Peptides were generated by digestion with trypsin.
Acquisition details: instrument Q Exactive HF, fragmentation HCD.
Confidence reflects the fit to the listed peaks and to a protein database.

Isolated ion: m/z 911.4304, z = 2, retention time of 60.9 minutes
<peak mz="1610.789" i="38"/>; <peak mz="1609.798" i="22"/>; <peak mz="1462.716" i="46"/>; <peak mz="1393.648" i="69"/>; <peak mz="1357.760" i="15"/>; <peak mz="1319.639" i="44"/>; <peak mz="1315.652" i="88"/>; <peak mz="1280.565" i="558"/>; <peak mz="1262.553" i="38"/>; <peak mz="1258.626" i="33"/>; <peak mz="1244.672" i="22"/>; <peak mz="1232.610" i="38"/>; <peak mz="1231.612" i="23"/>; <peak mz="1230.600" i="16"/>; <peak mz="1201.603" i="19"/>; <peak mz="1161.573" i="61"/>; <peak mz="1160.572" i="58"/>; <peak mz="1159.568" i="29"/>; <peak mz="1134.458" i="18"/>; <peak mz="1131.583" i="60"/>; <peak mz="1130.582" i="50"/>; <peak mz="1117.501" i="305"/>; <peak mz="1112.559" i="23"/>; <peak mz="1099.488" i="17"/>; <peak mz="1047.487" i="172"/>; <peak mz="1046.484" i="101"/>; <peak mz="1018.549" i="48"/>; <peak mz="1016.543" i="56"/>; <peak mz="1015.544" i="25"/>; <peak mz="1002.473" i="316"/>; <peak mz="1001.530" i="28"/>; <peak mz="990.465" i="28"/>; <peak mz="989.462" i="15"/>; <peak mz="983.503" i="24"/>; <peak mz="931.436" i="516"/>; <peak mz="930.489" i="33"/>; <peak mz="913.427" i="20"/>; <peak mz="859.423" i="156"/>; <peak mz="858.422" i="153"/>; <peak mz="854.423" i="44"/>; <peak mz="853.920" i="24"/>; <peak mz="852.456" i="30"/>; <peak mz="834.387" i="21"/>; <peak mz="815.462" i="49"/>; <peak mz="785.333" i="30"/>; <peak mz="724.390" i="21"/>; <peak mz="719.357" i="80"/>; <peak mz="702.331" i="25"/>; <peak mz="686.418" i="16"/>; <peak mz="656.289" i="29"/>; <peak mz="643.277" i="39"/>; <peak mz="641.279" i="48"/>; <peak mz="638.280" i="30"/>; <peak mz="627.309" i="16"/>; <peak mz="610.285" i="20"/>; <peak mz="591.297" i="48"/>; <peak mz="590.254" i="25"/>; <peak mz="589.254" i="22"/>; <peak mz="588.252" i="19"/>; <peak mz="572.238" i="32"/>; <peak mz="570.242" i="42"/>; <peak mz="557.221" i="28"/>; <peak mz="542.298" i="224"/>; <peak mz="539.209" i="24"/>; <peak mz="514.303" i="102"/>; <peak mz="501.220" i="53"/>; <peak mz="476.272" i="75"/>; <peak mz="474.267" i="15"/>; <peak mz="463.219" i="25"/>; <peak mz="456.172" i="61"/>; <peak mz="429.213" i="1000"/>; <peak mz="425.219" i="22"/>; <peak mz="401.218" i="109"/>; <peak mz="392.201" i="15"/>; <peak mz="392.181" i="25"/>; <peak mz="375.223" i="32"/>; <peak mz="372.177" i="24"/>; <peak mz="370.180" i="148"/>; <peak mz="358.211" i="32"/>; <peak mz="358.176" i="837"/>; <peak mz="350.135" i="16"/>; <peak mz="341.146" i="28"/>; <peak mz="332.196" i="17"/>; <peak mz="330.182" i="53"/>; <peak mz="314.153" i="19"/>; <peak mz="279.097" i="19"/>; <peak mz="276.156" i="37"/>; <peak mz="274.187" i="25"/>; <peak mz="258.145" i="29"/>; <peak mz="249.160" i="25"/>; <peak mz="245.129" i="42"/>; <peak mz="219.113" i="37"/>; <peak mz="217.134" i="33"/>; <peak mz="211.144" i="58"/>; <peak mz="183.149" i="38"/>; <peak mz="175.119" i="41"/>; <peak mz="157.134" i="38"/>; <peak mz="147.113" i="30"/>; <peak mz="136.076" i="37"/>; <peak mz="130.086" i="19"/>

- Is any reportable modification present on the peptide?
  Yes; cyclisation to pyroglutamate on the N-terminus.

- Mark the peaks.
  147.113  y1
276.156  y2
375.223  y3
476.272  y4
591.297  y5
719.357  y6
834.387  y7
931.436  y8
1002.473  y9
1117.501  y10
1280.565  y11
1393.648  y12
358.176  b3
429.213  b4
542.298  b5
130.086  y1-NH3
258.145  y2-H2O
702.331  y6-NH3
913.427  y8-H2O
1099.488  y10-H2O
1262.553  y11-H2O
341.146  b3-NH3
330.182  a3
401.218  a4
514.303  a5
219.113  FA internal
279.097  YD internal
332.196  FAI internal
350.135  YDA internal
392.181  IYD internal
456.172  PDQD internal
463.219  AIYD internal
557.221  PDQDT internal
656.289  PDQDTV internal
136.076  Imm-Y

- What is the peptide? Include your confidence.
  1. [Gln->pyro-Glu]-QVFAIYDAPDQDTVEK - 99%